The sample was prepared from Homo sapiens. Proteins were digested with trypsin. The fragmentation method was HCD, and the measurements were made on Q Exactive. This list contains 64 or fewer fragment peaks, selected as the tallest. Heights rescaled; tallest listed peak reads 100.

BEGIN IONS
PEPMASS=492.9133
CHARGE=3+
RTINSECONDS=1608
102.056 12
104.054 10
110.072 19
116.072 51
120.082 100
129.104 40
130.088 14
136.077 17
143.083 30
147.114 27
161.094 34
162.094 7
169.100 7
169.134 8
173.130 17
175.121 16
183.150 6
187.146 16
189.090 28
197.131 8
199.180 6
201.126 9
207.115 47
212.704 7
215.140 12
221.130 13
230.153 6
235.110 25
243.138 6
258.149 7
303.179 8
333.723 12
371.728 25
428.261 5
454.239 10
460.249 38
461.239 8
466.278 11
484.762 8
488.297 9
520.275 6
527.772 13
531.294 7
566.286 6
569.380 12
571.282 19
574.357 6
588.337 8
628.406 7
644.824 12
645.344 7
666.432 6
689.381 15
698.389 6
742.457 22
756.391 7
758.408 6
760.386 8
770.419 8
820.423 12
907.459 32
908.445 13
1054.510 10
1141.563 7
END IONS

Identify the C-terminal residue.
K, lysine.

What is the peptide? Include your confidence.
STFSFSMTKPSEK [high, 99%]

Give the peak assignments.
  102.056 imm. E
  104.054 imm. M
  120.082 imm. F
  129.104 y1-H2O
  130.088 y1-NH3
  147.114 y1
  161.094 a2
  189.090 b2
  258.149 y2-H2O
  454.239 y8++
  460.249 y4
  527.772 y9++
  571.282 y10++
  588.337 y5
  644.824 y11++
  689.381 y6
  820.423 y7
  907.459 y8
  1054.510 y9
  1141.563 y10

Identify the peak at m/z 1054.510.
m/z 1054.510, ion y9, the last 9 residues (FSMTKPSEK), charge 1+.

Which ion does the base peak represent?
m/z 120.082 is labelled imm. F, which refers to the immonium ion of phenylalanine.

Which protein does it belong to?
Nuclear pore complex protein Nup153 (NUP153, P49790), residues 1149 to 1161.